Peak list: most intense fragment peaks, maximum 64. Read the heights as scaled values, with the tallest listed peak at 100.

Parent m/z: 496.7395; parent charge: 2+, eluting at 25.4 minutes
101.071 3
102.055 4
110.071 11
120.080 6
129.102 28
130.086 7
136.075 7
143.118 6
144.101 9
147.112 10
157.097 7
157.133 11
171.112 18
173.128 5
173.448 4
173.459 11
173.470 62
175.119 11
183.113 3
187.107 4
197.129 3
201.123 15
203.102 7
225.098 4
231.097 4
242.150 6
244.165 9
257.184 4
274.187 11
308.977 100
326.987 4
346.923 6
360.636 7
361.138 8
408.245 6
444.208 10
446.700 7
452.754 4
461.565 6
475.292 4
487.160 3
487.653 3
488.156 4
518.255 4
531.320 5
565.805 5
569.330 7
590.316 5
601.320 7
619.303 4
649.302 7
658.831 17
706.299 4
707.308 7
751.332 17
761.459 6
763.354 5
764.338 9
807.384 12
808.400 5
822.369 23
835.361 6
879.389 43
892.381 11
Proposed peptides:
1. LGAC[+58.0055]DNTLK: very high
Mods: carboxymethylation on C4
Molecular formula: C40H69N11O16S
Theoretical neutral mass: 991.4644 Da
Precursor mass error: +0.0 ppm
Intensity explained: 27%
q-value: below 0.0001
Measured neutral mass: 991.464 Da
Order taken from the database: N6-L8
Peak identities:
m/z 879.389: y8
m/z 129.102: y1-H2O
m/z 822.369: y7
m/z 171.112: b2
m/z 751.332: y6
m/z 147.112: y1
m/z 444.208: internal DNTL
m/z 130.086: y1-NH3
m/z 242.150: b3
m/z 143.118: a2
m/z 590.316: y5
m/z 475.292: y4

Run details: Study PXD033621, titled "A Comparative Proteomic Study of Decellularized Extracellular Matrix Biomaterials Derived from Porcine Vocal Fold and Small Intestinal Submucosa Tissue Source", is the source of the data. Origin (species): Sus scrofa. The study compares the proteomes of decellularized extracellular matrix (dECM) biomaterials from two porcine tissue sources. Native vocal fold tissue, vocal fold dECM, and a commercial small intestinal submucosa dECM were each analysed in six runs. Conditions of this sample: material: vocal fold; treatment: native (not decellularized). The digesting enzyme was trypsin. Instrument | Orbitrap Fusion.